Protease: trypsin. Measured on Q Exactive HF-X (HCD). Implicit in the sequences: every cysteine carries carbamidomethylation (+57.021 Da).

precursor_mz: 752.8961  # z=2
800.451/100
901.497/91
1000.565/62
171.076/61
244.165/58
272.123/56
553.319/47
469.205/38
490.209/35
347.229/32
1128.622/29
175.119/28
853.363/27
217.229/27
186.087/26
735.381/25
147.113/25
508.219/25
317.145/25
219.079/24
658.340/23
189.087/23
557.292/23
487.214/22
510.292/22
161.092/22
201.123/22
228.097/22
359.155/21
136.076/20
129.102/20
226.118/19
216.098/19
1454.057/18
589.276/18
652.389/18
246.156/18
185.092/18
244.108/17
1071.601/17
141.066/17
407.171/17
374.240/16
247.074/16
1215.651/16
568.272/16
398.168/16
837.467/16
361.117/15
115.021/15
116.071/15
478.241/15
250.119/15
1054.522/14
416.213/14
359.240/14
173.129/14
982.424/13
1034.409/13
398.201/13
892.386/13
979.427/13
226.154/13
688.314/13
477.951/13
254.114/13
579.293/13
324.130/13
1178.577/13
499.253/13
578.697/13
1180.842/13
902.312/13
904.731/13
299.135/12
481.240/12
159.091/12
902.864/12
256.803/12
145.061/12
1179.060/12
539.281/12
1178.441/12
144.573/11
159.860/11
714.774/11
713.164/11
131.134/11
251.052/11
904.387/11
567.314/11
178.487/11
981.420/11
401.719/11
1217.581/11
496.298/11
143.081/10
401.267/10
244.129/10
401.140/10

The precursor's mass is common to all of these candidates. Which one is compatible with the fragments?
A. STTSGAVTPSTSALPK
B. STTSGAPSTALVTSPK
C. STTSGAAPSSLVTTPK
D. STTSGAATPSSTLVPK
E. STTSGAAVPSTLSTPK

STTSGAVTPSTSALPK, labeled A. b and y ions matched: 9 for A, 7 for B, 7 for C, 7 for D and 7 for E.

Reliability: 99%
Labelled peaks: y8 at 800.451, y9 at 901.497, y10 at 1000.565, b2-H2O at 171.076, y2 at 244.165, b3-H2O at 272.123, y12 at 1128.622, y1 at 147.113, int. TSGA at 317.145, b2 at 189.087, int. PSTSAL at 557.292, b6-H2O at 487.214, a2 at 161.092, b4-H2O at 359.155, y1-H2O at 129.102, int. SGA at 216.098, y11 at 1071.601, y13 at 1215.651, y2-H2O at 226.154